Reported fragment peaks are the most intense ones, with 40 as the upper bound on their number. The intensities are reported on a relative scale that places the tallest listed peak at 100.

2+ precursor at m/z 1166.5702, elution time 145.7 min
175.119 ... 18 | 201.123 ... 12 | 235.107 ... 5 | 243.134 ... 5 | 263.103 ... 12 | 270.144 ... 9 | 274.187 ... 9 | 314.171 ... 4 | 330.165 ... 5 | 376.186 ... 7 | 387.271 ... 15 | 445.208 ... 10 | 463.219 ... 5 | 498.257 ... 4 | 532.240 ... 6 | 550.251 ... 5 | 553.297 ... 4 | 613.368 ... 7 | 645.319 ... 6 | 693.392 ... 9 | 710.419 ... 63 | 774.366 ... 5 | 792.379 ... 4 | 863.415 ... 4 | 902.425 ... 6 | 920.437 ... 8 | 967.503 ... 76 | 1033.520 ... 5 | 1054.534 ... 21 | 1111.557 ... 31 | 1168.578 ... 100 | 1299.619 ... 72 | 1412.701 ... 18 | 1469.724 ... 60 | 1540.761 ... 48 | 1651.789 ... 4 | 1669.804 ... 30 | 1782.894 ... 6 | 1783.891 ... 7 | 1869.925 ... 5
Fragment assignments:
* 175.119 = y1
* 274.187 = y2
* 387.271 = y3
* 613.368 = y5
* 710.419 = y6
* 967.503 = y8
* 1054.534 = y9
* 1111.557 = y10
* 1168.578 = y11
* 1299.619 = y12
* 1412.701 = y13
* 1469.724 = y14
* 1540.761 = y15
* 1669.804 = y16
* 1782.894 = y17
* 1869.925 = y18
* 263.103 = b2
* 376.186 = b3
* 463.219 = b4
* 550.251 = b5
* 792.379 = b7
* 863.415 = b8
* 920.437 = b9
* 1033.520 = b10
* 693.392 = y6-NH3
* 1651.789 = y16-H2O
* 445.208 = b4-H2O
* 532.240 = b5-H2O
* 645.319 = b6-H2O
* 774.366 = b7-H2O
* 902.425 = b9-H2O
* 235.107 = a2
* 201.123 = int LS
* 243.134 = int LE
* 314.171 = int LEA
* 330.165 = int SLE
* 1783.891 = y17 13C
Assignment: FDLSSLEAGLMGGSPC(+57.02)PPEIVR [99%]
Calculated monoisotopic mass: 2331.1239 Da
Intensity explained: 98%
Bond coverage: 18 of 21
Protein: Medium-chain acyl-CoA ligase ACSF2, mitochondrial (LOC127356503, A0A8C4HW17)
Taxon: Dicentrarchus labrax
Measured neutral mass: 2331.126 Da

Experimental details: The material is from Dicentrarchus labrax. Sample conditions: material: liver; time: 85 days of feeding. The protease here was trypsin. Instrument | Q Exactive.